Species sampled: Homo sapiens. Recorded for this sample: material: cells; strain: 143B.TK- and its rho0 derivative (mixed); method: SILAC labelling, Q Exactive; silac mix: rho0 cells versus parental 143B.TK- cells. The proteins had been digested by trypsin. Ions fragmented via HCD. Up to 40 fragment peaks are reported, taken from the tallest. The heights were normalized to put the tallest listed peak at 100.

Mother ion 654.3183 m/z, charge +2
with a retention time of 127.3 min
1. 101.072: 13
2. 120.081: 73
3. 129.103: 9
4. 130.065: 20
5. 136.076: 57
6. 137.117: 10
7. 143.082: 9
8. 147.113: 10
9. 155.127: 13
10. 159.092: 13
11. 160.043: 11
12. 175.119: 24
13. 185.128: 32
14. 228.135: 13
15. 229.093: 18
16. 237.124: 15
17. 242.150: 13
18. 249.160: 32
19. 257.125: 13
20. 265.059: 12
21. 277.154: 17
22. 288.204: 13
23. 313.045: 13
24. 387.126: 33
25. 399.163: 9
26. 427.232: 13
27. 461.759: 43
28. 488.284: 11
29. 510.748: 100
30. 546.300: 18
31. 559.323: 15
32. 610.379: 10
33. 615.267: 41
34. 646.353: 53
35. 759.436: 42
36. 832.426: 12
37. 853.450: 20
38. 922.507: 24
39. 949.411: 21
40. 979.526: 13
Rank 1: (ac)-DGNGYISAAELR (99%)
Modifications: acetylation on the N-terminus | Molecular formula: C55H86N16O21 | Monoisotopic mass: 1306.6153 Da | Precursor error: +5.1 ppm | Intensity explained: 34% | Bonds covered: 8 of 11
What each peak is:
y(1) +R: 175.119
y(2) +L: 288.204
y(4) +AE: 488.284
y(5) +A: 559.323
y(6) +S: 646.353
y(7) +I: 759.436
y(8) +Y: 922.507
y(8)²⁺: 461.759
y(9) +G: 979.526
int. GNG: 229.093
Y immonium: 136.076